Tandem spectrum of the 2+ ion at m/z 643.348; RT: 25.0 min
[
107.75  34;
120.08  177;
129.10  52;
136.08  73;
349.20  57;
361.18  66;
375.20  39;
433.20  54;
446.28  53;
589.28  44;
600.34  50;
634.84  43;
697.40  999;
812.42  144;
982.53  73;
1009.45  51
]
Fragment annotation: 600.34 [y5]; 697.40 [y6]; 349.20 [y6++]; 812.42 [y7]; 982.53 [y9]; 361.18 [b4]; 129.10 [a2]; 634.84 [precursor-NH3++]; 375.20 [GFGI internal]; 433.20 [FGID internal]; 120.08 [immonium F]
Possible sequences:
1) VGFGIDPPTVQR (confidence 90%)
Explained intensity: 87%
Protein match: Uridylate kinase (pyrH, A0A2A5TG69)
Protein positions: 21-32
Observed mass: 1284.681 Da
Residues whose order the peaks leave open: V1-F3, P8-R12

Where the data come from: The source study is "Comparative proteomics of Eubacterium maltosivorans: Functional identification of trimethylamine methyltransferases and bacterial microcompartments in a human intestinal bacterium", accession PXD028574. The sample is from Eubacterium maltosivorans. The sample: material: cells; medium: basal medium with 2.5 g/L peptone and 2.5 g/L yeast extract; time: late exponential phase. Peptides were generated by digestion with trypsin. The spectra come from Orbitrap Exploris 480, and fragmentation was by HCD.